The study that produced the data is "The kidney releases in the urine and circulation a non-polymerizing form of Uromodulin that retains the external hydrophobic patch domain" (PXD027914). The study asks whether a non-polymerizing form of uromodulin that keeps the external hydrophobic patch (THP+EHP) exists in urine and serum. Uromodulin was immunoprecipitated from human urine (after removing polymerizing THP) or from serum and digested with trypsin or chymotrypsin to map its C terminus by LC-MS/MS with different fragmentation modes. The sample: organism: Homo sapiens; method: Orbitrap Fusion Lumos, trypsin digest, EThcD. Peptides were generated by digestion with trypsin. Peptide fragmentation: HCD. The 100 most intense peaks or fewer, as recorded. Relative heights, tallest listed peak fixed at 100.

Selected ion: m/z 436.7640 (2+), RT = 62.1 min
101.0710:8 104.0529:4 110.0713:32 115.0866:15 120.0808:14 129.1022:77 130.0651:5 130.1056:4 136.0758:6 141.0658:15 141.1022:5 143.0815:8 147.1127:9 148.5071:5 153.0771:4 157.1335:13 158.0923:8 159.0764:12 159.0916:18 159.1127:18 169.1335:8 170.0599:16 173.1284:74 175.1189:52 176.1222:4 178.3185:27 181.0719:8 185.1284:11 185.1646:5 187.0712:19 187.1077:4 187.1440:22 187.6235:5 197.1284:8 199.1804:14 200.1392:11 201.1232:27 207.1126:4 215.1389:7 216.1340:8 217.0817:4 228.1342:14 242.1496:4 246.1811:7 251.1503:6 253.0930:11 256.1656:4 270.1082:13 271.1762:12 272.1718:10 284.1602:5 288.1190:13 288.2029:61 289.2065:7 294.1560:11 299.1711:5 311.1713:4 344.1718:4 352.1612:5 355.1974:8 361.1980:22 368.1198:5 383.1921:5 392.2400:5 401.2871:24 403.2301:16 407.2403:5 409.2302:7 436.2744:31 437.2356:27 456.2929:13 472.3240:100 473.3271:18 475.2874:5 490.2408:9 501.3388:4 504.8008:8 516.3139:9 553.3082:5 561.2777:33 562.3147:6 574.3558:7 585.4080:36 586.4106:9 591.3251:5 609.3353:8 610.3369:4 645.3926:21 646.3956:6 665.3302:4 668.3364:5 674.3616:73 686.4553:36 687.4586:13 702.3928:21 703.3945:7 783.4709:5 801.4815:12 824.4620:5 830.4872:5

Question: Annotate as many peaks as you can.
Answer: 175.1189 -> y(1) | 288.2029 -> y(2) | 401.2871 -> y(3) | 472.3240 -> y(4) | 585.4080 -> y(5) | 686.4553 -> y(6) | 801.4815 -> y(7) | 187.0712 -> b(2) | 288.1190 -> b(3) | 158.0923 -> y(1)-NH3 | 271.1762 -> y(2)-NH3 | 783.4709 -> y(7)-H2O | 392.2400 -> y(7)-H2O++ | 270.1082 -> b(3)-H2O | 383.1921 -> b(4)-H2O | 159.0764 -> a(2) | 176.1222 -> y(1) 13C | 289.2065 -> y(2) 13C | 473.3271 -> y(4) 13C | 586.4106 -> y(5) 13C | 687.4586 -> y(6) 13C

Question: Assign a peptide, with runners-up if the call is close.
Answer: ADTLALLR
Chance of being right: 0.99